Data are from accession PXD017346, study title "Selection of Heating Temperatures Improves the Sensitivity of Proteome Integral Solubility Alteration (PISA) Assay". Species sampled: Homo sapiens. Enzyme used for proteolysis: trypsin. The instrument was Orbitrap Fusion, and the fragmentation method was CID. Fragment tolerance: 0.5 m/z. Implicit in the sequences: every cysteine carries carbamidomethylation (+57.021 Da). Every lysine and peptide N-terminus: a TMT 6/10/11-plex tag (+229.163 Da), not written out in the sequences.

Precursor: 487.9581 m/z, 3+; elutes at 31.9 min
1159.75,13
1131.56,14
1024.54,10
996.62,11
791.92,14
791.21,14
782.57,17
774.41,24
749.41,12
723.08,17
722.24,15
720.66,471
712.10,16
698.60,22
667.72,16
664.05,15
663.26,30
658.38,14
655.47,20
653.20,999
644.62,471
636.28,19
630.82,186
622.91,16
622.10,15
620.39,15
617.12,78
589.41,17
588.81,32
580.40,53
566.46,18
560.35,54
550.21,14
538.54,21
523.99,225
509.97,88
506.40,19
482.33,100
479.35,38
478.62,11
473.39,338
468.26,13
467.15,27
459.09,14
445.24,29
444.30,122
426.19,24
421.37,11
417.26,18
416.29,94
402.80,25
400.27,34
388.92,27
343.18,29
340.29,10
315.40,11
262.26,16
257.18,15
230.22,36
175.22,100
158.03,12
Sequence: LTPLQLEIQR with a sodium ion in place of a proton (+21.982 Da); the site is not settled, probability 40% or another sequence or form, probability 60%
Fragment assignments:
y1 175.22
b1 343.18
y3 416.29
y3 13C 417.26
b2-H2O 426.19
b2 444.30
b2 13C 445.24
prec-H2O+++ 482.33
y8++ 509.97
b7++ 523.99
y9++ 560.35
b8++ 580.40
b9++ 644.62
y5-NH3 663.26